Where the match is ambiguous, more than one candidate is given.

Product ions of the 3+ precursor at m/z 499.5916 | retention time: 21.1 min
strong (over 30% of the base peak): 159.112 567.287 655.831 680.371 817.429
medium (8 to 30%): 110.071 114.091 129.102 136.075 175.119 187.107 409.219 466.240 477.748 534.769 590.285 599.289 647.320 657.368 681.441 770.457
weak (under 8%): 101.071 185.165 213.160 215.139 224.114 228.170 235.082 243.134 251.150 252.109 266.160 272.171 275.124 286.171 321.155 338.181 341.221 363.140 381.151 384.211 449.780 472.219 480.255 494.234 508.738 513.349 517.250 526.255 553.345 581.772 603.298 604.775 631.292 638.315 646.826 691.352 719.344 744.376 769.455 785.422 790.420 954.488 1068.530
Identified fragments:
mz,ion
110.07,immonium H
136.08,immonium Y
159.11,a2
175.12,y1
185.17,int VL-CO
187.11,b2
213.16,int VL
215.14,int LE-CO
224.11,int NH-CO
243.13,int LE
251.15,int HL
252.11,int NH
275.12,int HH
321.16,y2-NH3
338.18,y2
363.14,int ENH-H2O
381.15,int ENH
409.22,y3
477.75,y8²⁺
480.26,y4
494.23,int LENH
534.77,y9²⁺
567.29,y5
590.29,y10-H2O²⁺
599.29,y10²⁺
646.83,y11-H2O²⁺
647.32,y11-NH3²⁺
655.83,y11²⁺
680.37,y6
817.43,y7
954.49,y8
1068.53,y9
First choice: SVLENHHLSAAYR (99%)
PTMs: none
Calculated monoisotopic mass: 1495.7532 Da
Bonds covered: 11 of 12
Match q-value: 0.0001
Taxon: Homo sapiens
Observed mass: 1495.753 Da
Order not shown by the fragments: S1-V2

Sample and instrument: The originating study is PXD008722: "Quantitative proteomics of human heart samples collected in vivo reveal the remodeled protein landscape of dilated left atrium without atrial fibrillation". Species: Homo sapiens. Experimental condition: material: right atrium biopsy; clinical group: mitral valve regurgitation; fraction: 2. Proteins were proteolysed with trypsin. MS/MS on Q Exactive, fragmentation by HCD.